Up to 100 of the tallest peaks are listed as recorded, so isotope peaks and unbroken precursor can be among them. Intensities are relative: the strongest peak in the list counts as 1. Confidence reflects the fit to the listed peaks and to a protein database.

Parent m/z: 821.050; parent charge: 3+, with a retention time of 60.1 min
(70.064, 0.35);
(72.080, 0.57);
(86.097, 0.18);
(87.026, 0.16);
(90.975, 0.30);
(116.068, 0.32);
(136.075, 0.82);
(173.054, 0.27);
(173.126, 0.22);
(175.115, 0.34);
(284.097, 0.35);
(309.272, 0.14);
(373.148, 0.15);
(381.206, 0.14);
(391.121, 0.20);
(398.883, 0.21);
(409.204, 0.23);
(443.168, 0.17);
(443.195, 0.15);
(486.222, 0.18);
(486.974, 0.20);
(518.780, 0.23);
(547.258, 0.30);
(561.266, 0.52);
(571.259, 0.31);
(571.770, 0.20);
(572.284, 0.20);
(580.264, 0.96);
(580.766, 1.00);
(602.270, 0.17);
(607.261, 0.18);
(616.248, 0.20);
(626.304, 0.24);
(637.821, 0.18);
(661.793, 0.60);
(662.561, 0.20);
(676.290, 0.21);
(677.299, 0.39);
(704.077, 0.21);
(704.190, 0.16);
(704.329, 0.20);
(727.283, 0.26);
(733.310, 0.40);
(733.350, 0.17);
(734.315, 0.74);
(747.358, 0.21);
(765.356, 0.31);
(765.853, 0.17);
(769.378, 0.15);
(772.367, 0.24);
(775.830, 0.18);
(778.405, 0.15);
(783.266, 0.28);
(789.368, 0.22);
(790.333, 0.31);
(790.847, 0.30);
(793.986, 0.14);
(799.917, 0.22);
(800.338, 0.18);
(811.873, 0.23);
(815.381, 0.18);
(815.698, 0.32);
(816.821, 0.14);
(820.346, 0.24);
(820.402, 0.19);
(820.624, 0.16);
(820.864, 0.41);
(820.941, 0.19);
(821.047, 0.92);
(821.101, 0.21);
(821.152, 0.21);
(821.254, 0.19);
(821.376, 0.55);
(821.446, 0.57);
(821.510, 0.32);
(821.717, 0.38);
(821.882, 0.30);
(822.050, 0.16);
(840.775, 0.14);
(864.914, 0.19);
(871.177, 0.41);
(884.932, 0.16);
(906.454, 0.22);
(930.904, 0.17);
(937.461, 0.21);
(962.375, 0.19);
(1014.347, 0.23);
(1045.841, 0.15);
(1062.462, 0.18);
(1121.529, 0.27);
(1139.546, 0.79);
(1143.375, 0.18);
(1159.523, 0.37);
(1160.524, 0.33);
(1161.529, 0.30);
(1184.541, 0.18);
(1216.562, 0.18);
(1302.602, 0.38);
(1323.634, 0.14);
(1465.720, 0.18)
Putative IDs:
#1 MGDTVHLAVGSAYPETVGEENER | 90%
Modified residues: none | Elemental formula: C103H161N29O39S | Monoisotopic mass: 2460.1227 Da | Intensity explained: 37% | Backbone bonds with an ion: 7 of 22 | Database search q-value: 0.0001 | Protein match: Aminopeptidase (pepB, I3R178) | Position in protein: 301-323 | Taxon: Haloferax mediterranei | Precursor neutral mass: 2460.128 Da
Annotation: 70.064 Imm-P, 72.080 Imm-V, 86.097 Imm-L/I, 136.075 Imm-Y, 175.115 y1, 561.266 b12-H2O²⁺, 571.259 y10-H2O²⁺, 580.264 y10²⁺, 580.766 y10²⁺ isotope, 661.793 y11²⁺, 676.290 y5, 733.310 y6, 815.381 b16²⁺, 821.047 precursor³⁺, 864.914 b17²⁺, 906.454 b9-H2O, 1062.462 y9, 1121.529 b12-H2O, 1139.546 b12, 1159.523 y10, 1160.524 y10 isotope, 1161.529 y10 2nd isotope, 1302.602 b13

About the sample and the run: Origin (species): Haloferax mediterranei ATCC 33500. The sample: strain: R-4 (ATCC 33500); material: membrane fraction (detergent micelles); genotype: wild type; treatment: anaerobic with 50 mM nitrate (denitrifying); time: 6 days anaerobic incubation; medium: 20% salt water with 0.5% yeast extract; extract: Triton X-100 solubilised membrane proteins; method: reversed-phase peptide LC, positive ESI QTOF, Auto MS/MS. The protease here was trypsin. Fragmentation technique: CID.